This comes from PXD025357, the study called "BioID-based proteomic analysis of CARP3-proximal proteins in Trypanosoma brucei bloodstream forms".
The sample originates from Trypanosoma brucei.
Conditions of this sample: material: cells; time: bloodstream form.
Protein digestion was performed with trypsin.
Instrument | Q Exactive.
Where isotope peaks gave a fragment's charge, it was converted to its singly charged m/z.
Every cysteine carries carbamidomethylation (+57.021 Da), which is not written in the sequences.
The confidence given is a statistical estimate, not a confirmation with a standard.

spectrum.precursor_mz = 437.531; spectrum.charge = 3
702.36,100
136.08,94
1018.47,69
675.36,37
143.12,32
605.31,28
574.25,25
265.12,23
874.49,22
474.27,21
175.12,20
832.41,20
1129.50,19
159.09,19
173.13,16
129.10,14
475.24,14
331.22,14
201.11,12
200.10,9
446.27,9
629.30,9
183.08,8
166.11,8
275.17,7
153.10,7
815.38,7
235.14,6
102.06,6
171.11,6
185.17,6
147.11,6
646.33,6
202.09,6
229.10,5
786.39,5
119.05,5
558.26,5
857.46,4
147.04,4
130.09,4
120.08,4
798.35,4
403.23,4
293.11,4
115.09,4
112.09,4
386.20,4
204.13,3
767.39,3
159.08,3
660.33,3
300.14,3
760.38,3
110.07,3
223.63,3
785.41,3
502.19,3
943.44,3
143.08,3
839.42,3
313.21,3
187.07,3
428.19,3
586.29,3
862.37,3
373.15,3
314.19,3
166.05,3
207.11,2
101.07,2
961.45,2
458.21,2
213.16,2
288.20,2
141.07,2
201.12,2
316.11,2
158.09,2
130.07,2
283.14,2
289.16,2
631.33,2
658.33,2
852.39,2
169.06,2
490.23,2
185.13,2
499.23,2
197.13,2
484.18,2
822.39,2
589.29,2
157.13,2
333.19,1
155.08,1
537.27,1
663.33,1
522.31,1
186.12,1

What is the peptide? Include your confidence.
YEGEWAEDRR
Confidence in the match: confident

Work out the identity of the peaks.
136.08: Y immonium; 1018.47: y8; 265.12: a2; 175.12: y1; 832.41: y6; 1129.50: y9-18; 159.09: W immonium; 331.22: y2; 629.30: y5-17; 166.11: y2^2; 815.38: y6-17; 102.06: E immonium; 646.33: y5; 558.26: y4-17; 293.11: b2; 112.09: R-17 immonium; 223.63: y3^2; 502.19: int. EGEW; 943.44: y7-18; 313.21: y2-18; 373.15: int. GEW; 314.19: y2-17; 961.45: y7; 316.11: int. EGE; 158.09: y1-17